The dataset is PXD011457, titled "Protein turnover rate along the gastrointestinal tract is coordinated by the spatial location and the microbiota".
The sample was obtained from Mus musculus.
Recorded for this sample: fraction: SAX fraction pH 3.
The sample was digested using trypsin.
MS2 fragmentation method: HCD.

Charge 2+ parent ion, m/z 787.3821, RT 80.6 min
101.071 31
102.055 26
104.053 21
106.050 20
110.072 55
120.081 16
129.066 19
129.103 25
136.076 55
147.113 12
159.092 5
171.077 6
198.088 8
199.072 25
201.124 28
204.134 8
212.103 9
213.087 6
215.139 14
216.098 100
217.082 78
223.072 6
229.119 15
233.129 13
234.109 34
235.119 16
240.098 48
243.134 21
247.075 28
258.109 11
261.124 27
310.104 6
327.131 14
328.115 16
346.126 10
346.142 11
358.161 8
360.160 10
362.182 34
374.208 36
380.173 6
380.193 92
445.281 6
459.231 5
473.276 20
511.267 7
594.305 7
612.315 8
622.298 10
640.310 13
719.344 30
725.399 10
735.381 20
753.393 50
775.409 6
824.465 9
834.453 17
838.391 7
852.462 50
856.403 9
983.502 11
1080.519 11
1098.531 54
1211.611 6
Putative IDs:
* EIHPYLVMDLEQS: 0.99
Mods: none
Monoisotopic mass: 1572.7494 Da
Precursor mass error: +0.2 ppm
Share of listed intensity explained: 84%
Bonds covered: 10 of 12
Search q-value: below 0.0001
Precursor neutral mass: 1572.750 Da
Matched peaks:
101.071 31 imm. Q
102.055 26 a1
104.053 21 imm. M
106.050 20 y1
110.072 55 imm. H
120.081 16 none
129.066 19 none
129.103 25 none
136.076 55 imm. Y
147.113 12 none
159.092 5 none
171.077 6 none
198.088 8 none
199.072 25 none
201.124 28 DL-CO internal
204.134 8 none
212.103 9 none
213.087 6 none
215.139 14 a2
216.098 100 y2-H2O
217.082 78 y2-NH3
223.072 6 none
229.119 15 DL internal
233.129 13 PY-CO internal
234.109 34 y2
235.119 16 HP internal
240.098 48 EQ-H2O internal
243.134 21 b2
247.075 28 MD internal
258.109 11 EQ internal
261.124 27 PY internal
310.104 6 none
327.131 14 none
328.115 16 none
346.126 10 y3-NH3
346.142 11 VMD internal
358.161 8 DLE internal
360.160 10 MDL internal
362.182 34 b3-H2O
374.208 36 PYL internal
380.173 6 none
380.193 92 b3
445.281 6 none
459.231 5 b4-H2O
473.276 20 PYLV internal
511.267 7 IHPY internal
594.305 7 none
612.315 8 a5
622.298 10 b5-H2O
640.310 13 b5
719.344 30 PYLVMD internal
725.399 10 a6
735.381 20 b6-H2O
753.393 50 b6
775.409 6 none
824.465 9 a7
834.453 17 b7-H2O
838.391 7 none
852.462 50 b7
856.403 9 none
983.502 11 b8
1080.519 11 b9-H2O
1098.531 54 b9
1211.611 6 b10